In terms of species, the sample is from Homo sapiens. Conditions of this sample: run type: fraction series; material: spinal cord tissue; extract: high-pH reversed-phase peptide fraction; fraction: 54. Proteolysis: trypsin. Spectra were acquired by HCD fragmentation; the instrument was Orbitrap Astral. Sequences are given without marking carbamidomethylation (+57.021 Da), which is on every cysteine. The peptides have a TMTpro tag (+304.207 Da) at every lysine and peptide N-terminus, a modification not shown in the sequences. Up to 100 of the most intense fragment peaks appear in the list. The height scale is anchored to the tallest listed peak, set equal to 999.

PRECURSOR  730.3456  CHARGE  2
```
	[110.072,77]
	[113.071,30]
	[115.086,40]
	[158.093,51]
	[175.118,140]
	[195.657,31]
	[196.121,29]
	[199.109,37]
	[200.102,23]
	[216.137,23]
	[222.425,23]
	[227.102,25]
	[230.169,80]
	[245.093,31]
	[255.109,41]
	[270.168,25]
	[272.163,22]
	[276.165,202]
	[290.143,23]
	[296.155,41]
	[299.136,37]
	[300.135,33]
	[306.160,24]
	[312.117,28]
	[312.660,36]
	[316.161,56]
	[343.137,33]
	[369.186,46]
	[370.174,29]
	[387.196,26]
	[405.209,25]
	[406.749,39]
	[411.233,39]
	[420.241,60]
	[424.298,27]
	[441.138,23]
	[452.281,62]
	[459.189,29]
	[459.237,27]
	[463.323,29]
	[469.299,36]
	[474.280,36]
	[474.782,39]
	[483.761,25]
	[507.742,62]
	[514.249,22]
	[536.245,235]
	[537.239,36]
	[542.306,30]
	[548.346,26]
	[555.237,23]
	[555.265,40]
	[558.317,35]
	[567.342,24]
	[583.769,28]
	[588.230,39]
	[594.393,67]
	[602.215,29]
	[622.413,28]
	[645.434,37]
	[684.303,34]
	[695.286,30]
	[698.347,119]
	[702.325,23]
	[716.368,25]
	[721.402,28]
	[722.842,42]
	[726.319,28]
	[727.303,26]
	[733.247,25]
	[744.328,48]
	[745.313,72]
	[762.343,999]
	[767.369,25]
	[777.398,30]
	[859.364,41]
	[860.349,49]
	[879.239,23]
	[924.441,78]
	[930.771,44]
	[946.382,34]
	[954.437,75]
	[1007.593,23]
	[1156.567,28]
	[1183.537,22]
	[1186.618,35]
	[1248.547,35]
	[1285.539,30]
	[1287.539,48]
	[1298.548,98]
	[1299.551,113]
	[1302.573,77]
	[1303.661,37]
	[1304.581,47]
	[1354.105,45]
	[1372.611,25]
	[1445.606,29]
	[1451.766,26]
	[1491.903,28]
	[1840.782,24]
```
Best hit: FMDPEMETR - confident
PTMs: only the fixed ones | Mass error: -2.8 ppm | Cleavages seen: 6 of 8 | Source protein: Adenylate cyclase type 3 (ADCY3, O60266) | Location: 615-623 | Species: Homo sapiens | Neutral mass: 1458.677 Da
Matched peaks: y1 (175.118); y2 (276.165); y3 (405.209); y4 (536.245); y6 (762.343); b1 (452.281); b3 (698.347); b5 (924.441); y1-NH3 (158.093); y3-H2O (387.196); y6-H2O (744.328); y6-NH3 (745.313); y7-H2O (859.364); y7-NH3 (860.349); int PE-CO (199.109); int PE (227.102); int PEMET (588.230)